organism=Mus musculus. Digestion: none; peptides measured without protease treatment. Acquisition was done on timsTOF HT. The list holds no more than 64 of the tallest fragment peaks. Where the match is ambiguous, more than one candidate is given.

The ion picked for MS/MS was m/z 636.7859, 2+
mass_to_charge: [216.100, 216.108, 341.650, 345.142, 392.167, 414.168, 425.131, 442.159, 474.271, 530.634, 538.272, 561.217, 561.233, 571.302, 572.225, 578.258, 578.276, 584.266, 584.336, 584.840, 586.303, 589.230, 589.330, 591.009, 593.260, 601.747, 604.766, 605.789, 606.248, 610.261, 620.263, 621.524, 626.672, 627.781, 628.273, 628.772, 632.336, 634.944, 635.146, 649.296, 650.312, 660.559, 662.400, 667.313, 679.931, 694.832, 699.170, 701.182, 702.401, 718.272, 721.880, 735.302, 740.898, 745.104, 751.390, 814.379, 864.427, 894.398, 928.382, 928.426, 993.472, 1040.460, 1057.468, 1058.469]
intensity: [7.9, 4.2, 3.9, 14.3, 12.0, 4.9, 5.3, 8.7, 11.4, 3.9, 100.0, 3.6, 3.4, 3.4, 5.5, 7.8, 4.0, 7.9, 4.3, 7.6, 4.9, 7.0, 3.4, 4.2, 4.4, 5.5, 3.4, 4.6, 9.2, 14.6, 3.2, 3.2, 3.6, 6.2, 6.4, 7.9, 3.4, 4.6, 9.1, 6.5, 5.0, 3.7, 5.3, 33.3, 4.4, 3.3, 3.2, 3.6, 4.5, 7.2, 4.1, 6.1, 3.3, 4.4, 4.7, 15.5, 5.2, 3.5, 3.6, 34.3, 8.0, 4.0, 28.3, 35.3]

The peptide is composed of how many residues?
10 amino acid residues.

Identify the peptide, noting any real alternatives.
SQENFEPFM(+15.99)K (0.99)

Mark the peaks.
| m/z | ion |
|---|---|
| 538.272 | y4 |
| 667.313 | y5 |
| 814.379 | y6 |
| 928.426 | y7 |
| 1057.468 | y8 |
| 593.260 | y9++ |
| 216.100 | b2 |
| 345.142 | b3 |
| 606.248 | b5 |
| 735.302 | b6 |
| 474.271 | y4-CH4SO |
| 649.296 | y5-H2O |
| 864.427 | y7-CH4SO |
| 993.472 | y8-CH4SO |
| 1040.460 | y8-NH3 |
| 584.266 | y9-H2O++ |
| 442.159 | b4-NH3 |
| 589.230 | b5-NH3 |
| 718.272 | b6-NH3 |
| 578.258 | a5 |
| 627.781 | precursor-H2O++ |
| 628.273 | precursor-NH3++ |
| 392.167 | PFM(+15.99) internal |
| 628.772 | precursor-NH3++ isotope |
| 1058.469 | y8 isotope |

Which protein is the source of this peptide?
Fatty acid-binding protein, liver (Fabp1, P12710), residues 11 to 20.

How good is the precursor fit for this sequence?
The mass error is +6.3 ppm, as the calculated m/z is 636.7819.

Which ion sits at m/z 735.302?
That peak, m/z 735.302, is b6: the first 6 residues (SQENFE), charge 1+.